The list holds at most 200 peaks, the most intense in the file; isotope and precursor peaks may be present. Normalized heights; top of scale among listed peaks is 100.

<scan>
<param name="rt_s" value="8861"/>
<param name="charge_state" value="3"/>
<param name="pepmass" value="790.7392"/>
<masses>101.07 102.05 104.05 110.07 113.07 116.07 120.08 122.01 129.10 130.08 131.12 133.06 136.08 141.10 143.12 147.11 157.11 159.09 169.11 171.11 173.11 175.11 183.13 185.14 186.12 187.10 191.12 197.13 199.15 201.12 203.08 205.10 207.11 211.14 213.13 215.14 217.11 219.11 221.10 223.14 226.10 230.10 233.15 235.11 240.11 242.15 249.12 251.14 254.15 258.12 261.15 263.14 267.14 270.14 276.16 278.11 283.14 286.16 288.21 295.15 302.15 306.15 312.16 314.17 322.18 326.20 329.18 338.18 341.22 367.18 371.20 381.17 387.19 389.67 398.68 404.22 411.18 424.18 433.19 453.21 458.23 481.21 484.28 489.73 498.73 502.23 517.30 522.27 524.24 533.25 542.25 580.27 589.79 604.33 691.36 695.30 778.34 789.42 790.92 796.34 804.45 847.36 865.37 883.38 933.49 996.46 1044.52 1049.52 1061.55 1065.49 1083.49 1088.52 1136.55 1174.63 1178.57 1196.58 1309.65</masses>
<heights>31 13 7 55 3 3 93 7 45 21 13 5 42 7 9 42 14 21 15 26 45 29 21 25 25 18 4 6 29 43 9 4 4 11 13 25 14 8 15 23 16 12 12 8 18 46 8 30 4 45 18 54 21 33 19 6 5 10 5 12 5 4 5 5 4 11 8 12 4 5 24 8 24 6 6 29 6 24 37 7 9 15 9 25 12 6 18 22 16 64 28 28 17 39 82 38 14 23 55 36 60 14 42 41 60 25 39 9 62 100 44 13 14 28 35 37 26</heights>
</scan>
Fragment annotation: y1 = 147.11, y2 = 276.16, y3 = 404.22, y4 = 517.30, y5 = 604.33, y6 = 691.36, y7 = 804.45, y8 = 933.49, y9 = 1061.55, y10 = 1174.63, b4 = 481.21, b5 = 580.27, b6 = 695.30, b7 = 796.34, b7++ = 398.68, b8 = 883.38, b9 = 996.46, b9++ = 498.73, b10 = 1083.49, b10++ = 542.25, b11 = 1196.58, b12 = 1309.65, y3-NH3 = 387.19, y9-NH3 = 1044.52, y9-H2O++ = 522.27, b7-H2O = 778.34, b7-H2O++ = 389.67, b8-H2O = 865.37, b8-H2O++ = 433.19, b9-H2O++ = 489.73, b10-H2O = 1065.49, b10-H2O++ = 533.25, b11-H2O = 1178.57, b11-H2O++ = 589.79, a3 = 338.18, internal SL = 201.12, internal LQ = 242.15, internal SLQ = 329.18, internal QEIS = 458.23, internal LLQE = 484.28, Q immonium = 101.07, H immonium = 110.07
Sequence: HIDDVDTSLSLLQEISSLQEK
Confidence: secure
Monoisotopic mass: 2369.1962 Da
Mass error: -0.2 ppm
Matched intensity: 53%
Backbone bonds with an ion: 17 of 20
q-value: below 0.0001
Source protein: CAP-Gly domain-containing linker protein 1 (CLIP1, O42184)
Measured neutral mass: 2369.196 Da

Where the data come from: In terms of species, the sample is from Gallus gallus. Experimental condition: strain: specific-pathogen-free White Leghorn; material: spleen; time: 4 days post-infection. Digestion protease: trypsin. Mass spectrometer: Q Exactive.